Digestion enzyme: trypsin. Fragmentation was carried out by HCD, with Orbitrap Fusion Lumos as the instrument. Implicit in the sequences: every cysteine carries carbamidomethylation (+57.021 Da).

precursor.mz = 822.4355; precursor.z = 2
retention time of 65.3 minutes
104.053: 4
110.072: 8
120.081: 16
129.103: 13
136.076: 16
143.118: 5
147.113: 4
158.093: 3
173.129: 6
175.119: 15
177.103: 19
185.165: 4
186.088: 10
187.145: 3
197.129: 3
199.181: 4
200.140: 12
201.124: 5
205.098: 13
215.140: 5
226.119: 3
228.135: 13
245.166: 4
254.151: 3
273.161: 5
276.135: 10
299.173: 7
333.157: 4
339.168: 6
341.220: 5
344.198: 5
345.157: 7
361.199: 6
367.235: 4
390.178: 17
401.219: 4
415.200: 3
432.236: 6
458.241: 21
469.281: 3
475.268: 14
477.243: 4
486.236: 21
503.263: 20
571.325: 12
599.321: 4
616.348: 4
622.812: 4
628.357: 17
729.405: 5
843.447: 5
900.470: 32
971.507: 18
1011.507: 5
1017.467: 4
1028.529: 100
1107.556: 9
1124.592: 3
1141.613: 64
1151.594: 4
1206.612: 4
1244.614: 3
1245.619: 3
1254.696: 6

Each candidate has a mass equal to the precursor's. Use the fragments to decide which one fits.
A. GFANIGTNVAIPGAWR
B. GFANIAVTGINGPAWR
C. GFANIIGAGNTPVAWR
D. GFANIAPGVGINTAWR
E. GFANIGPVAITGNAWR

Candidate C. Matched ions (b and y): 9 for A, 10 for B, 16 for C, 9 for D and 9 for E.

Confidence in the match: 0.99
Fragment ions: 120.08 = Imm-F, 158.09 = y1-NH3, 175.12 = y1, 177.10 = a2, 186.09 = int AN, 197.13 = int PV, 200.14 = int NI-CO, 205.10 = b2, 228.14 = int NI, 276.14 = b3, 299.17 = int ANI, 333.16 = int FAN, 341.22 = int NII, 361.20 = y2, 390.18 = b4, 432.24 = y3, 475.27 = a5, 486.24 = b5-NH3, 503.26 = b5, 599.32 = b6-NH3, 616.35 = b6, 628.36 = y5, 729.41 = y6, 843.45 = y7, 900.47 = y8, 971.51 = y9, 1011.51 = y10-NH3, 1028.53 = y10, 1124.59 = y11-NH3, 1141.61 = y11, 1254.70 = y12